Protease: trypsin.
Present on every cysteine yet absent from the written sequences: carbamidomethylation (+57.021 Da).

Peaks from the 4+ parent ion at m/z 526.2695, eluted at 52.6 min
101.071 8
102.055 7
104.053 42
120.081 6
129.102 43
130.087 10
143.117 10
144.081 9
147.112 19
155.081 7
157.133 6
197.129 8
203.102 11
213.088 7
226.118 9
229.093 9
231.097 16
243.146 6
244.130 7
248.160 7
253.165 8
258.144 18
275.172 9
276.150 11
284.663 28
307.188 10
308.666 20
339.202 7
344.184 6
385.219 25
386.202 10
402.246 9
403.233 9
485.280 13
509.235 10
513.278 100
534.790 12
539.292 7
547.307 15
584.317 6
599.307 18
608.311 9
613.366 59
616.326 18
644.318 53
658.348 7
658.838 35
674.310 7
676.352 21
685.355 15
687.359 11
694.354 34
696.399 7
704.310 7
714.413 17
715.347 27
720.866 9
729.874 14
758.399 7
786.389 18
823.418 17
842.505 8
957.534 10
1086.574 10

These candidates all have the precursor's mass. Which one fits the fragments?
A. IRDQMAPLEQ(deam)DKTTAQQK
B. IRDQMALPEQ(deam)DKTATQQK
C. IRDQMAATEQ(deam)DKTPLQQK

Option: C; peptide: IRDQMAATEQ(deam)DKTPLQQK.

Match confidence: 95%
Annotation:
101.071 → imm. Q
102.055 → imm. E
104.053 → imm. M
129.102 → y(1)-H2O
130.087 → y(1)-NH3
147.112 → y(1)
203.102 → internal-TE-CO
213.088 → internal-TE-H2O
231.097 → internal-TE
244.130 → internal-DK
253.165 → b(2)-NH3
258.144 → y(2)-NH3
275.172 → y(2)
307.188 → y(5)^2
339.202 → internal-PLQ
385.219 → b(3)
386.202 → y(3)-NH3
403.233 → y(3)
485.280 → a(4)
513.278 → b(4)
534.790 → y(9)-H2O^2
599.307 → y(10)-H2O^2
608.311 → y(10)^2
613.366 → y(5)
616.326 → a(5)
644.318 → b(5)
658.838 → y(11)^2
685.355 → y(12)-H2O^2
687.359 → a(6)
694.354 → y(12)^2
696.399 → y(6)-H2O
714.413 → y(6)
715.347 → b(6)
720.866 → y(13)-H2O^2
729.874 → y(13)^2
758.399 → a(7)
786.389 → b(7)
842.505 → y(7)
957.534 → y(8)
1086.574 → y(9)